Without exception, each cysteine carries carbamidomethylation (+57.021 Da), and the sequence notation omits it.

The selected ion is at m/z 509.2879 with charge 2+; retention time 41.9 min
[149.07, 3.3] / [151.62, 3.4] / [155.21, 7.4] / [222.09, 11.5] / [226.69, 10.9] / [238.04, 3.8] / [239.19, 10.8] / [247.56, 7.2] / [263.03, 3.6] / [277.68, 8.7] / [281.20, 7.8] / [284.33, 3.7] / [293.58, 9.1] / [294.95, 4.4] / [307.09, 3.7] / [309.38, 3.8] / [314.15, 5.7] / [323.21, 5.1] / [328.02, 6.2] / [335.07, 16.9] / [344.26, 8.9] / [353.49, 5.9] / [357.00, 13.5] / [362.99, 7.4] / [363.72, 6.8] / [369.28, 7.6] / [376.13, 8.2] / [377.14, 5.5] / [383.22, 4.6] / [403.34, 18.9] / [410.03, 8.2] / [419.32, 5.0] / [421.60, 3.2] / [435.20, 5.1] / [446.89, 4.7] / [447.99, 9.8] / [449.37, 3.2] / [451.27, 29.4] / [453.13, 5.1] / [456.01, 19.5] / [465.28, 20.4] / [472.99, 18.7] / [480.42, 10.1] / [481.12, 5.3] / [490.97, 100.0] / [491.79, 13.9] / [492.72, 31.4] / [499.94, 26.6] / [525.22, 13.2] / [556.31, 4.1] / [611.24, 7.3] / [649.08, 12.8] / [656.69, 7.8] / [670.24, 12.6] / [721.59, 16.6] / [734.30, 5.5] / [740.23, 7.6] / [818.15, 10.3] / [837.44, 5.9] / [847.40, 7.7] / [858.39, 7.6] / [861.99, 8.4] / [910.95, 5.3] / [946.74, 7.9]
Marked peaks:
mz,ion
734.30,y6
847.40,y7 +I
284.33,b3 +GII
611.24,b6 +DLV
Shortlist:
1) GIIDLVEMK 0.90
Elemental formula: C45H80N10O14S; Mass error: +3.6 ppm; Bonds covered: 3 of 8; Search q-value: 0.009; Precursor neutral mass: 1016.561 Da; Stretches of unproven order: G1-I2, D4-V6, E7-K9

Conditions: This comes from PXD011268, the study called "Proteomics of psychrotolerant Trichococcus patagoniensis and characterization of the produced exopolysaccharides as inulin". Biological source: Trichococcus patagoniensis. The study examines cold adaptation in the psychrotolerant bacterium Trichococcus patagoniensis, which grows best at 30 °C but can grow below 0 °C and produces exopolysaccharide in the cold. Proteomes of cells grown at 0 °C and 30 °C were compared in quadruplicate cultures. Each sample was split into 4 gel slices, and the exopolysaccharide was characterised. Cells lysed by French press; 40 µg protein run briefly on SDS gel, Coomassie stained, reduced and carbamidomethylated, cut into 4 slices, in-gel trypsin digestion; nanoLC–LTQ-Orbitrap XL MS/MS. Sample conditions: strain: DSM 18806T; material: cells; treatment: growth at 30 °C; extract: French press lysate, in-gel tryptic digest; fraction: gel slice d. Digestion enzyme: trypsin. MS/MS fragmentation: CID. The fragment scans are low resolution (about ±0.5 m/z).